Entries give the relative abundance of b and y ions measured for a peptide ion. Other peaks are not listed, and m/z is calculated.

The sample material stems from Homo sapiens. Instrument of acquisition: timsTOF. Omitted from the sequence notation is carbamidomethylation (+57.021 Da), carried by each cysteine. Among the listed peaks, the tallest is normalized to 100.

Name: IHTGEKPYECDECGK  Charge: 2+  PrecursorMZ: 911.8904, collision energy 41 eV
• 352.198 [100] [b3]
• 409.219 [48] [b4]
• 493.208 [16] [y4]
• 538.262 [41] [b5]
• 608.234 [25] [y5]
• 666.357 [73] [b6]
• 768.265 [36] [y6]
• 1055.516 [26] [b9]
• 1157.424 [20] [y9]
• 1414.561 [7] [y11]
• 1572.630 [7] [y13]
• 1619.646 [26] [b13]

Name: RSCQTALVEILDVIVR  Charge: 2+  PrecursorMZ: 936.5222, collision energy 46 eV
• 486.340 [45] [y4]
• 817.398 [98] [b7]
• 827.535 [53] [y7]
• 916.467 [31] [b8]
• 956.578 [34] [y8]
• 1045.510 [100] [b9]

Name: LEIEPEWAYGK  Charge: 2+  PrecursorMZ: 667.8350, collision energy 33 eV
• 243.134 [42] [b2]
• 356.218 [33] [b3]
• 367.198 [54] [y3]
• 438.235 [24] [y4]
• 485.261 [28] [b4]
• 624.314 [20] [y5]
• 711.356 [29] [b6]
• 753.357 [31] [y6]
• 850.409 [100] [y7]
• 968.472 [34] [b8]
• 979.452 [47] [y8]
• 1092.536 [71] [y9]
• 1131.536 [12] [b9]
• 1221.579 [22] [y10]

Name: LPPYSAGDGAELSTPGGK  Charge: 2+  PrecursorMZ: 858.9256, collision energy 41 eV
• 358.208 [78] [y4]
• 459.256 [63] [y5]
• 471.260 [100] [b4]
• 558.292 [97] [b5]
• 629.329 [45] [b6]
• 659.372 [12] [y7]
• 801.378 [100] [b8]
• 858.399 [54] [b9]
• 916.473 [67] [y10]
• 1088.522 [72] [y12]
• 1246.591 [34] [y14]
• 1359.643 [12] [b14]

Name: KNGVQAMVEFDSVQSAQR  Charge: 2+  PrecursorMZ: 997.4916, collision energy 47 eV
• 589.305 [66] [y5]
• 688.374 [64] [y6]
• 775.406 [43] [y7]
• 890.433 [70] [y8]
• 1037.501 [59] [y9]
• 1166.544 [73] [y10]
• 1265.612 [100] [y11]
• 1396.653 [61] [y12]

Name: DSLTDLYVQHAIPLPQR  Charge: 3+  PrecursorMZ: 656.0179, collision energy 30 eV
• 203.066 [34] [b2]
• 400.230 [25] [y3]
• 417.198 [25] [b4]
• 532.225 [47] [b5]
• 579.841 [20] [y10++]
• 586.783 [29] [b10++]
• 610.367 [70] [y5]
• 645.309 [15] [b6]
• 661.372 [80] [y11++]
• 717.914 [100] [y12++]
• 723.451 [23] [y6]
• 775.428 [45] [y13++]
• 794.488 [13] [y7]
• 808.372 [28] [b7]
• 825.952 [41] [y14++]
• 882.494 [29] [y15++]
• 931.547 [35] [y8]
• 1059.606 [16] [y9]
• 1158.674 [32] [y10]

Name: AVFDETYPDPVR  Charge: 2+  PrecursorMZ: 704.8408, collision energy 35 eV
• 274.187 [4] [y2]
• 318.181 [19] [b3]
• 371.240 [49] [y3]
• 433.208 [18] [b4]
• 486.267 [21] [y4]
• 562.251 [11] [b5]
• 583.320 [100] [y5]
• 663.298 [12] [b6]
• 746.383 [45] [y6]
• 826.362 [5] [b7]
• 847.431 [44] [y7]
• 976.473 [35] [y8]
• 1038.442 [10] [b9]
• 1091.500 [9] [y9]
• 1234.563 [4] [b11]
• 1238.569 [9] [y10]

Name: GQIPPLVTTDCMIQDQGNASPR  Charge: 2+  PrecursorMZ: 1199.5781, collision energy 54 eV
• 359.204 [100] [y3]
• 396.224 [100] [b4]
• 493.277 [91] [b5]
• 606.361 [61] [b6]
• 705.429 [48] [b7]
• 729.364 [92] [y7]
• 907.525 [31] [b9]
• 1022.552 [10] [b10]

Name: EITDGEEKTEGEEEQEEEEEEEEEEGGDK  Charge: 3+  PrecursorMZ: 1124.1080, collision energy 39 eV
• 376.183 [85] [y4]
• 505.225 [37] [y5]
• 634.268 [28] [y6]
• 645.273 [36] [b6]
• 763.310 [53] [y7]
• 769.287 [91] [y13++]
• 774.315 [66] [b7]
• 852.858 [67] [b15++]
• 892.353 [81] [y8]
• 897.837 [78] [y15++]
• 917.379 [10] [b16++]
• 1046.422 [67] [b18++]
• 1091.401 [76] [y18++]
• 1110.943 [100] [b19++]
• 1119.912 [10] [y19++]
• 1150.438 [57] [y10]
• 1234.957 [56] [y21++]
• 1279.481 [69] [y11]